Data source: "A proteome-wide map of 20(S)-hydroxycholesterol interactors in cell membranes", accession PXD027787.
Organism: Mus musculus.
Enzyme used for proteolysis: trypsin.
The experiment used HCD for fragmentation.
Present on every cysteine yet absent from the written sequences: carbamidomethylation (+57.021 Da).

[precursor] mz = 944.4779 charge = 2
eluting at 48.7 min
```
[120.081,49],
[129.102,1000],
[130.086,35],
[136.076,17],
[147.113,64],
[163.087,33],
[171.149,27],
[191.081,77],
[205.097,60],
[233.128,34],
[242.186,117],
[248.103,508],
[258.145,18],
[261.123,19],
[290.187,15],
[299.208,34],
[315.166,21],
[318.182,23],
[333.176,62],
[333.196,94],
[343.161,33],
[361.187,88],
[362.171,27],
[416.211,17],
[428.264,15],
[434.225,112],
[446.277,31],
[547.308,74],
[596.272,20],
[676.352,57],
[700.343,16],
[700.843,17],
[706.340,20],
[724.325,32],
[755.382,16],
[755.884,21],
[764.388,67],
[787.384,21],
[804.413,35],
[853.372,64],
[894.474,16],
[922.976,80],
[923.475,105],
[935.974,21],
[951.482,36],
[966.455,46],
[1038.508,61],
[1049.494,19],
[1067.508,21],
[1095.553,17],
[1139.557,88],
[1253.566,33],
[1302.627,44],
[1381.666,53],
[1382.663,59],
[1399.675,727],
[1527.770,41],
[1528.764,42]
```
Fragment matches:
y1 +K 147.113
y3 +GE 333.176
y4 +T 434.225
y5 +L 547.308
y6 +E 676.352
y7 +Q 804.413
y8 +F 951.482
y9 +S 1038.508
y10 +T 1139.557
y11 +Y 1302.627
y12 +P 1399.675
y12^2+ 700.343
y13 +K 1527.770
y13^2+ 764.388
b1 +[Carbamyl]-F 191.081
b2 +G 248.103
b3 +L 361.187
y1-H2O 129.102
y1-NH3 130.086
y2-H2O 258.145
y3-H2O 315.166
y4-H2O 416.211
y7-NH3 787.384
y12-H2O 1381.666
y13-H2O^2+ 755.382
a1 163.087
a3 333.196
parent-NH3^2+ 935.974
int. PY-CO 233.128
int. LK 242.186
int. PY 261.123
int. GLK 299.208
int. PYT 362.171
int. PYTSF 596.272
imm(F) 120.081
imm(Y) 136.076
y12^2+ 13C 700.843
y13-H2O^2+ 13C 755.884
y12-H2O 13C 1382.663
y13 13C 1528.764
Proposed peptide: [Carbamyl]-FGLKPYTSFQELTGEK (0.90)
Modified residues: carbamylation on the N-terminus; Chemical formula: C87H130N20O27; Theoretical neutral mass: 1886.9414 Da; Precursor mass error: -0.1 ppm; Explained intensity: 86%; Cleavages seen: 14 of 15; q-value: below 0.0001; Taxon: Mus musculus; Measured neutral mass: 1886.941 Da; Residues the ladder does not order: G14-E15